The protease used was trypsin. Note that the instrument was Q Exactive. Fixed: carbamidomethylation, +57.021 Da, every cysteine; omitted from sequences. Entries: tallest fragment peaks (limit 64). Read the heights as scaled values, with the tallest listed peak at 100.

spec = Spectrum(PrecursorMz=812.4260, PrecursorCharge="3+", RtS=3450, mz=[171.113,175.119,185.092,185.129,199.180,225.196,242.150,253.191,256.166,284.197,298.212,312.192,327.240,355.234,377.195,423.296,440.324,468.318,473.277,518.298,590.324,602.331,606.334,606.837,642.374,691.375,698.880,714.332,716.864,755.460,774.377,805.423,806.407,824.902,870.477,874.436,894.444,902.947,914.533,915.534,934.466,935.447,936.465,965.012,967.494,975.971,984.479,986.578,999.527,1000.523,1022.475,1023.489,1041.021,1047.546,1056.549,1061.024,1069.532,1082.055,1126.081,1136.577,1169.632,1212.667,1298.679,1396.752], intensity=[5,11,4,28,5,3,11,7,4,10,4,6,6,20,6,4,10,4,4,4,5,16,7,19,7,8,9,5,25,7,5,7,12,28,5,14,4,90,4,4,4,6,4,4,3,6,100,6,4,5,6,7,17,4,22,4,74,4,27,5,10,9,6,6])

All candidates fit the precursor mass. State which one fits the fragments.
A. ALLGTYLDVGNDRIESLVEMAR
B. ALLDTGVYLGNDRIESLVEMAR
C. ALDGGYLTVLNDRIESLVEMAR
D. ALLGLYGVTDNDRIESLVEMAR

Final answer: D, ALLGLYGVTDNDRIESLVEMAR. b and y ions with a match: 13 for A, 11 for B, 9 for C and 19 for D.

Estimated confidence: confident
Ions assigned: 171.113 [internal LG] | 175.119 [y1] | 185.129 [b2] | 284.197 [internal LLG] | 298.212 [b3] | 327.240 [a4] | 355.234 [b4] | 377.195 [y3] | 440.324 [a5] | 468.318 [b5] | 602.331 [y10(2+)] | 716.864 [y12(2+)] | 774.377 [y13(2+)] | 805.423 [y7] | 824.902 [y14(2+)] | 874.436 [y15(2+)] | 902.947 [y16(2+)] | 934.466 [y8] | 975.971 [y17-17(2+)] | 984.479 [y17(2+)] | 1041.021 [y18(2+)] | 1047.546 [y9] | 1061.024 [y19-17(2+)] | 1069.532 [y19(2+)] | 1126.081 [y20(2+)]